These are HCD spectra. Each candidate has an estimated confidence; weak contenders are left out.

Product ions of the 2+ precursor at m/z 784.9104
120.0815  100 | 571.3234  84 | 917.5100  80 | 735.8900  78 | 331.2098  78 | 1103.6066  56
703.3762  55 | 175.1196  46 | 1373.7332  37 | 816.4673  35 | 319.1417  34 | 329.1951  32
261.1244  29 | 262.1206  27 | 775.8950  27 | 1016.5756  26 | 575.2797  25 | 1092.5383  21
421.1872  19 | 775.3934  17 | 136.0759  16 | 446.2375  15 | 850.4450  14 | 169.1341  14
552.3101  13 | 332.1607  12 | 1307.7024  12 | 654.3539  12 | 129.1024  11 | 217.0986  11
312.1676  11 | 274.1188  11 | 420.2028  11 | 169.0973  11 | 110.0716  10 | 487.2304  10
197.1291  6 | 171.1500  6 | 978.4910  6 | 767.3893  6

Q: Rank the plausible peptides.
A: FNGFSVTLKEDGVR
Certainty: secure, 99%

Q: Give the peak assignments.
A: Imm-F (120.0815), y8 (917.5100), y3 (331.2098), y10 (1103.6066), y6 (703.3762), y1 (175.1196), y7 (816.4673), b3 (319.1417), b2 (262.1206), y9 (1016.5756), y5 (575.2797), y4 (446.2375), y10^2 (552.3101), y12 (1307.7024), y12^2 (654.3539)

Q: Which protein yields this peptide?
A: Solute carrier family 25 member 3 (SLC25A3, Q00325), residues 104 to 117.

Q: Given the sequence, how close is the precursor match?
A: The deviation from the calculated m/z of 784.9070 is +4.3 ppm.